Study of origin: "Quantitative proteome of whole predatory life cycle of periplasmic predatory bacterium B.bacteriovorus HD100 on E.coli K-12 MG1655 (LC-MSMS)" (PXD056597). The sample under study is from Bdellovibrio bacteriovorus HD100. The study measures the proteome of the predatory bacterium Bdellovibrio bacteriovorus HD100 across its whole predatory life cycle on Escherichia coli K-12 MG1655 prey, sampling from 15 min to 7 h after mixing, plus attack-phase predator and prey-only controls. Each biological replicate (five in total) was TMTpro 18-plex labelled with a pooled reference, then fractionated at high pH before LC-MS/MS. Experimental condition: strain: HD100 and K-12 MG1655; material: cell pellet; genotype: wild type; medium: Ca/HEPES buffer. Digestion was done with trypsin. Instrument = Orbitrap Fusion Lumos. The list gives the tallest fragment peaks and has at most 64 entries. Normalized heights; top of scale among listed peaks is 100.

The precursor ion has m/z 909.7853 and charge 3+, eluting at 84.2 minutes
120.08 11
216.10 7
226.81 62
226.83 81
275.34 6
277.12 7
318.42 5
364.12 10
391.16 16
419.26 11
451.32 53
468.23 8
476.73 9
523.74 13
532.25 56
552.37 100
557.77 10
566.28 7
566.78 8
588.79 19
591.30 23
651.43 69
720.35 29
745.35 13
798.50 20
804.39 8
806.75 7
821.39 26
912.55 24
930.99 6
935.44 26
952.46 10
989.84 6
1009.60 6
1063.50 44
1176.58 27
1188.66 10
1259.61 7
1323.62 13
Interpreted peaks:
451.32	y1 +K(tmtpro)
552.37	y2 +T
651.43	y3 +V
798.50	y4 +F
912.55	y5 +N
1188.66	y7 +FE
419.26	b1 +(tmtpro)-N
591.30	b3 +GD
720.35	b4 +E
821.39	b5 +T
935.44	b6 +N
1063.50	b7 +Q
1176.58	b8 +L
1323.62	b9 +M(ox)
1259.61	b9-CH4SO
216.10	TN internal
277.12	EF internal
364.12	M(ox)SE internal
391.16	FEN internal
120.08	immonium F
Putative peptide: (tmtpro)-NGDETNQLM(ox)SEFENFVTK(tmtpro), probability 0.99
Mods: a TMTpro tag on the N-terminus, oxidation on M9 and a TMTpro tag on K18
Chemical formula: C105[13C]14H185N25[15N]4O41S
Calculated monoisotopic mass: 2726.3355 Da
Precursor mass error: -0.5 ppm
Share of listed intensity explained: 61%
Bond coverage: 14 of 17
Protein match: Uncharacterized protein (Bd2687, Q6MJT1)
Stretches of unproven order: G2-D3, S10-E11, F12-E13